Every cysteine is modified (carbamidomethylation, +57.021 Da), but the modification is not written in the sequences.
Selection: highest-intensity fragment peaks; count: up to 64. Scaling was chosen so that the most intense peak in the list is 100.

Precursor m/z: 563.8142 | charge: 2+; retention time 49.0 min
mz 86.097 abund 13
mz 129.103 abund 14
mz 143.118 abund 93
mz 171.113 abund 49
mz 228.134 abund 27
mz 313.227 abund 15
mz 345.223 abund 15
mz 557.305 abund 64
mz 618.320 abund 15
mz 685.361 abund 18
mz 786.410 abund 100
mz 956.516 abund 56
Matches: {"AVGLTQPDIGR": "50%", "AVGITQPDIGR": "50%"}
The sequence fits with Ile and with Leu.
Marked peaks for the first candidate:
- 86.097: imm. L/I
- 143.118: a2
- 171.113: b2
- 228.134: b3
- 345.223: y3
- 557.305: y5
- 685.361: y6
- 786.410: y7
- 956.516: y9

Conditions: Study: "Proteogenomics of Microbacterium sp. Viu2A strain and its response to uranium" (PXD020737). The sample was obtained from Microbacterium sp. The sample: strain: Viu2A. The proteins had been digested by trypsin. The spectra were recorded on Q Exactive HF.